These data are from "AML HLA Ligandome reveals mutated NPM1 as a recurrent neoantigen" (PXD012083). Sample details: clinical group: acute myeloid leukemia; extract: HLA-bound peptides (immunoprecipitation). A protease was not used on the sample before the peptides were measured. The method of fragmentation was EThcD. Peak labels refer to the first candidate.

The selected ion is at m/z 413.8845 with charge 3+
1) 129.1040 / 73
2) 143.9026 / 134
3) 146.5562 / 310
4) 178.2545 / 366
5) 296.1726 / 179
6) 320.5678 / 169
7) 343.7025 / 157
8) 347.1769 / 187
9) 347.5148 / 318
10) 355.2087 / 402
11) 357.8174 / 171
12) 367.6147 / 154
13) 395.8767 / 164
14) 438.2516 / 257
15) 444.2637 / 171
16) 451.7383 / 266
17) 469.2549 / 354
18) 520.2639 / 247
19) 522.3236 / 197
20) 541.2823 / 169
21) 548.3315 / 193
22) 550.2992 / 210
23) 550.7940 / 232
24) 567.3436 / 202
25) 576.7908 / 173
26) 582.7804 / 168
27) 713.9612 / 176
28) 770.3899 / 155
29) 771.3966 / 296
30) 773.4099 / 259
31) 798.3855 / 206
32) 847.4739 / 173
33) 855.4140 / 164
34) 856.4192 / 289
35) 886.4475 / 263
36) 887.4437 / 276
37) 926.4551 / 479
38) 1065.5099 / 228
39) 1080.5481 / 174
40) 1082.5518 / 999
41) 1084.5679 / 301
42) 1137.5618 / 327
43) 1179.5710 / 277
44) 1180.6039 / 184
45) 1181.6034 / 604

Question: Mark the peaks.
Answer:
y8^2: 451.7383
y9^2: 520.2639
y9^3: 347.1769
z8: 886.4475
b10: 1065.5099
c3: 355.2087
c4: 469.2549
c7: 798.3855
c8: 855.4140
c9: 926.4551
c10: 1082.5518
y7-NH3: 771.3966
z7+H: 773.4099
z8+i: 887.4437

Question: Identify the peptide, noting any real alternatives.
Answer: SLHNTPMGARR
Assignment confidence: 99%